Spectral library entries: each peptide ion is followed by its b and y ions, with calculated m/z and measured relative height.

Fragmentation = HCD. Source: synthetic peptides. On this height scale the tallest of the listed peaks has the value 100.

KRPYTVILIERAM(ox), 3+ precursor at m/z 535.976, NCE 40
166.053 | 64 y1
237.090 | 8 y2
285.203 | 16 b2
323.687 | 6 b5++
373.221 | 11 b6++
393.191 | 13 y3
522.234 | 68 y4
545.319 | 13 b4
635.318 | 100 y5
646.367 | 23 b5
685.419 | 30 b11++
745.436 | 75 b6
748.402 | 75 y6
858.520 | 38 b7
861.486 | 23 y7
971.604 | 7 b8

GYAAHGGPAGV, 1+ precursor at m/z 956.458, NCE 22
343.198 | 4 y4
400.219 | 5 y5
457.241 | 22 y6
500.225 | 100 b5
557.247 | 71 b6
594.299 | 90 y7
614.268 | 87 b7
665.337 | 35 y8
711.321 | 7 b8
736.374 | 22 y9
782.358 | 59 b9
839.379 | 43 b10

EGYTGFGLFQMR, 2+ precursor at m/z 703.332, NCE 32
175.119 | 26 y1
187.071 | 16 b2
306.159 | 12 y2
350.135 | 12 b3
434.218 | 18 y3
451.182 | 3 b4
581.286 | 37 y4
694.370 | 18 y5
751.392 | 100 y6
898.460 | 45 y7
955.482 | 97 y8
1056.530 | 59 y9
1219.593 | 4 y10

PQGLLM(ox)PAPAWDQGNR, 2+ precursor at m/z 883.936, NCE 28
175.119 | 3 y1
226.119 | 18 b2
283.140 | 13 b3
346.183 | 3 y3
396.224 | 24 b4
474.242 | 20 y4
509.308 | 19 b5
556.268 | 2 y10++
589.269 | 6 y5
629.785 | 4 y11++
656.344 | 26 b6
771.380 | 4 y14++
775.348 | 3 y6
824.433 | 10 b8
835.409 | 5 y15++
943.438 | 33 y8
1014.475 | 4 y9
1111.528 | 100 y10
1258.563 | 23 y11
1293.630 | 4 b12
1371.647 | 13 y12
1541.753 | 8 y14

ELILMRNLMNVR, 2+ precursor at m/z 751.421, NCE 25
175.119 | 76 y1
243.134 | 31 b2
274.187 | 20 y2
356.218 | 15 b3
686.899 | 100 y11++
746.398 | 31 y6
1114.611 | 18 b9
1228.654 | 16 b10
1327.723 | 46 b11

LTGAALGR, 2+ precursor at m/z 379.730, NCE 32
175.119 | 15 y1
215.139 | 15 b2
232.140 | 6 y2
323.188 | 2 y7++
345.224 | 9 y3
416.262 | 16 y4
487.299 | 11 y5
544.320 | 100 y6
645.368 | 49 y7

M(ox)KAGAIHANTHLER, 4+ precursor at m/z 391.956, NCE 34
175.119 | 42 y1
209.126 | 5 y3++
238.120 | 4 b5++
276.138 | 7 b2
277.656 | 27 y4++
294.662 | 11 b6++
304.157 | 40 b9+++
304.162 | 40 y2
326.502 | 59 y8+++
328.180 | 12 y5++
347.175 | 9 b3
363.192 | 6 b7++
364.197 | 14 y9+++
385.201 | 12 y6++
387.876 | 7 y10+++
398.710 | 3 b8++
404.196 | 4 b4
406.883 | 26 y11+++
417.246 | 100 y3
420.720 | 45 y7++
421.221 | 20 b12+++
430.562 | 24 y12+++
455.732 | 4 b9++
473.260 | 4 y13+++
475.233 | 22 b5
489.249 | 93 y8++
506.256 | 2 b10++
545.791 | 8 y9++
554.305 | 32 y4
581.310 | 8 y10++
588.317 | 11 b6
609.821 | 19 y11++
645.339 | 7 y12++
655.352 | 20 y5
769.395 | 33 y6
840.432 | 41 y7
977.491 | 6 y8

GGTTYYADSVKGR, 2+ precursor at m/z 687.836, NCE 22
175.119 | 6 y1
232.140 | 21 y2
317.146 | 11 b4
360.235 | 12 y3
448.235 | 8 y8++
459.304 | 6 y4
480.209 | 21 b5
529.767 | 25 y9++
546.336 | 27 y5
580.291 | 25 y10++
630.815 | 14 y11++
643.272 | 7 b6
661.363 | 30 y6
714.309 | 5 b7
732.400 | 69 y7
829.336 | 13 b8
895.463 | 100 y8
1015.437 | 6 b10
1058.526 | 36 y9
1159.574 | 7 y10

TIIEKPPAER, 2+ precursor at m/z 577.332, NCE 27
175.119 | 9 y1
215.139 | 37 b2
285.156 | 2 y5++
328.223 | 13 b3
349.203 | 7 y6++
413.725 | 2 y7++
457.266 | 14 b4
470.267 | 53 y8++
472.251 | 4 y4
526.809 | 5 y9++
569.304 | 100 y5
585.361 | 4 b5
697.399 | 25 y6
826.442 | 35 y7
939.526 | 33 y8
979.546 | 2 b9

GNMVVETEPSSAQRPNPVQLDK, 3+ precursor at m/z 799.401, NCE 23
147.113 | 1 y1
172.072 | 11 b2
262.140 | 1 y2
303.112 | 32 b3
375.224 | 1 y3
402.181 | 26 b4
501.249 | 9 b5
503.282 | 1 y4
533.804 | 1 y9++
597.833 | 1 y10++
630.292 | 4 b6
633.352 | 1 y11++
676.868 | 1 y12++
699.404 | 1 y6
720.384 | 1 y13++
731.339 | 2 b7
768.910 | 51 y14++
833.431 | 16 y15++
860.382 | 2 b8
883.955 | 37 y16++
910.499 | 1 y8
948.477 | 63 y17++
998.011 | 100 y18++
1047.545 | 21 y19++
1066.600 | 1 y9
1113.065 | 3 y20++
1265.696 | 1 y11
1536.813 | 1 y14

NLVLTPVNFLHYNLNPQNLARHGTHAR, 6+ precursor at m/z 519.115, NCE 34
175.119 | 11 y1
181.100 | 2 y5+++
192.111 | 2 y3++
228.134 | 33 b2
246.156 | 2 y2
271.146 | 2 y5++
327.203 | 41 b3
339.675 | 2 y6++
340.193 | 7 y9+++
383.215 | 3 y3
417.726 | 2 y7++
440.287 | 10 b4
453.244 | 79 y8++
453.245 | 79 y12+++
484.263 | 2 y4
491.259 | 3 y13+++
509.786 | 15 y9++
566.808 | 70 y10++
630.837 | 29 y11++
638.387 | 2 b6
667.009 | 8 y17+++
678.343 | 5 y6
679.363 | 100 y12++
704.703 | 2 y18+++
736.385 | 15 y13++
753.726 | 3 y19+++
791.741 | 7 y20+++
792.927 | 5 y14++
824.763 | 3 y21+++
849.948 | 9 y15++
857.114 | 3 y22+++
857.131 | 3 b22+++
931.480 | 12 y16++
1000.010 | 4 y17++

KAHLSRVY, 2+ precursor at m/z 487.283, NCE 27
182.081 | 32 y1
200.139 | 10 b2
319.187 | 4 y5++
337.198 | 9 b3
347.211 | 4 b6++
387.716 | 100 y6++
396.746 | 10 b7++
423.235 | 19 y7++
450.282 | 5 b4
524.283 | 19 y4
637.367 | 32 y5
774.426 | 22 y6
845.463 | 25 y7

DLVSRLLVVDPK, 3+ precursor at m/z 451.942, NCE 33
147.113 | 13 y1
229.118 | 15 b2
229.634 | 1 y4++
244.166 | 100 y2
286.164 | 1 b5++
328.187 | 1 b3
359.193 | 2 y3
458.261 | 2 y4
513.819 | 2 y9++
557.329 | 3 y5
563.353 | 6 y10++
571.320 | 3 b5
670.413 | 1 y6
684.404 | 4 b6
797.488 | 3 b7
896.556 | 1 b8
995.625 | 1 b9

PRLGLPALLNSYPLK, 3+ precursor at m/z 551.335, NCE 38
147.113 | 39 y1
254.161 | 9 b2
260.197 | 18 y2
317.705 | 34 b6++
353.224 | 13 b7++
357.250 | 100 y3
424.267 | 10 b4
520.313 | 12 y4
537.351 | 46 b5
607.345 | 14 y5
705.441 | 92 b7
721.388 | 33 y6
818.525 | 43 b8
834.472 | 22 y7
931.609 | 5 b9
947.556 | 5 y8